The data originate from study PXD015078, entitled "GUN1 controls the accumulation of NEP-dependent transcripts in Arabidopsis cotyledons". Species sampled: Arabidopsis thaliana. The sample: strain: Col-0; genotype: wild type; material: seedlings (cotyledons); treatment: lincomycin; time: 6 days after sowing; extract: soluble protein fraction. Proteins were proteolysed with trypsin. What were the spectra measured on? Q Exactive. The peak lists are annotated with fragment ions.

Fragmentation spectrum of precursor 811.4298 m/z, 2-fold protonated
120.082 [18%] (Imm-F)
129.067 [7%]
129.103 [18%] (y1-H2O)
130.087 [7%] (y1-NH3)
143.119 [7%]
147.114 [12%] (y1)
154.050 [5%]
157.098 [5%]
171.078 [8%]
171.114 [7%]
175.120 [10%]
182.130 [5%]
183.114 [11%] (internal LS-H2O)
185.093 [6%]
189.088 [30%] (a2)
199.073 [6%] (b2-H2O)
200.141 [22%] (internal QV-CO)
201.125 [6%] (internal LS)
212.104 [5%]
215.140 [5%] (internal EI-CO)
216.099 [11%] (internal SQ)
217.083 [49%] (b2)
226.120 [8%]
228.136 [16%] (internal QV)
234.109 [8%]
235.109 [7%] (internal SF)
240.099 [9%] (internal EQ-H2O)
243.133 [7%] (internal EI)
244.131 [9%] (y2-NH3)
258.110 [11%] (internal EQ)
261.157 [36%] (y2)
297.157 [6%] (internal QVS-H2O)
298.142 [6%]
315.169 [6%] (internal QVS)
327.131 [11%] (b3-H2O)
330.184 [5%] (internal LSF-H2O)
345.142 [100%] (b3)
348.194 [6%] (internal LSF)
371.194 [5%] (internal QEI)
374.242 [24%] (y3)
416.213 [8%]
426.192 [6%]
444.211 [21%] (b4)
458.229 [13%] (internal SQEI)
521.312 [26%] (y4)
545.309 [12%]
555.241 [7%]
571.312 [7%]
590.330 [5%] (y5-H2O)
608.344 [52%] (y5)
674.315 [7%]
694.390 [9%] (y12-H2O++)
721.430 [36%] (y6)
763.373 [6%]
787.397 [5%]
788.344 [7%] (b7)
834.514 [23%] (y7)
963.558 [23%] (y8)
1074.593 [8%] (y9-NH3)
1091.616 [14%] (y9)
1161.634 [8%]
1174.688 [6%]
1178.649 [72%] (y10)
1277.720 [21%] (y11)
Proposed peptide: SEQVSQEILSFLNK
Confidence: 0.99
Also possible: -
Modifications: none
Calculated monoisotopic mass: 1620.8359 Da
Error: +5.6 ppm
Intensity explained: 83%
Backbone bonds with an ion: 12 of 13
Precursor neutral mass: 1620.845 Da
Order not shown by the fragments: S1-E2